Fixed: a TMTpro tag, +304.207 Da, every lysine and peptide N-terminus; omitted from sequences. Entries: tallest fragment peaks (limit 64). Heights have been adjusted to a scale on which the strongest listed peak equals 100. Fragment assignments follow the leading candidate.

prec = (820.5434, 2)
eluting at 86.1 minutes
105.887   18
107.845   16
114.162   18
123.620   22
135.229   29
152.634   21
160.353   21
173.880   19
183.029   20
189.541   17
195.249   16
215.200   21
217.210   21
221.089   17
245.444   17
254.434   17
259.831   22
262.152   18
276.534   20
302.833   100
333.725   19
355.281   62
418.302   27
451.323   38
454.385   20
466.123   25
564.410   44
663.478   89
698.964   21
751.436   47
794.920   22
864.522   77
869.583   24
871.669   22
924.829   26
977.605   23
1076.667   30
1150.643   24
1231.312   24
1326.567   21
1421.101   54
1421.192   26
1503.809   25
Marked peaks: 418.302 (b1), 451.323 (y1), 564.410 (y2), 663.478 (y3), 751.436 (b4), 864.522 (b5), 977.605 (b6), 1076.667 (b7)
First choice: IFADLIVLK (prob. 99%)
Modifications: only the fixed ones
Elemental formula: C67[13C]14H136N12[15N]4O18
Monoisotopic mass: 1639.0570 Da
Mass error: +9.3 ppm
Share of listed intensity explained: 30%
Source protein: Alpha-1-acid glycoprotein 2 (Orm2, P07361)
Position in protein: 116-124
Protein's organism: Mus musculus

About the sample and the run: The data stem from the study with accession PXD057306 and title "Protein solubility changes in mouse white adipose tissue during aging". Sample origin: Mus musculus. Digested with trypsin. Measured on Q Exactive HF (HCD).